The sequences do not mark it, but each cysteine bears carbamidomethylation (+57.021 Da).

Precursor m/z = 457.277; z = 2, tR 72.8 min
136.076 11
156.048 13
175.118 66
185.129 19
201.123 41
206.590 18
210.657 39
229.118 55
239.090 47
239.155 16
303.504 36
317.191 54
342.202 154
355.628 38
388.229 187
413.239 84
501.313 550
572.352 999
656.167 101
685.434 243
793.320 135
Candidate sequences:
1. (+27.99)-SILALAAAR | high
PTMs: formylation on the N-terminus
Chemical formula: C40H72N12O12
Calculated mass: 912.5393 Da
Backbone bonds with an ion: 6 of 8
Protein match: FAS1 domain-containing protein (CHLRE_06g278170v5, A0A2K3DP33)
Protein positions: 55-63
Species: Chlamydomonas reinhardtii
Precursor neutral mass: 912.539 Da
Assignments:
175.118 y1 +R
317.191 y3 +AA
388.229 y4 +A
501.313 y5 +L
572.352 y6 +A
685.434 y7 +L
229.118 b2 +(+27.99)-SI
342.202 b3 +L
413.239 b4 +A
201.123 a2
185.129 internal-LA

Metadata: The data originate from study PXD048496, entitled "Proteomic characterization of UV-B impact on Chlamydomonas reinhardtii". This one is from Chlamydomonas reinhardtii. Conditions of this sample: material: cells, membrane-enriched pellet; treatment: control (UV-B blocked); time: 16 h; medium: High Salt Medium. Proteins were proteolysed with trypsin. Mass spectrometer: Q Exactive HF.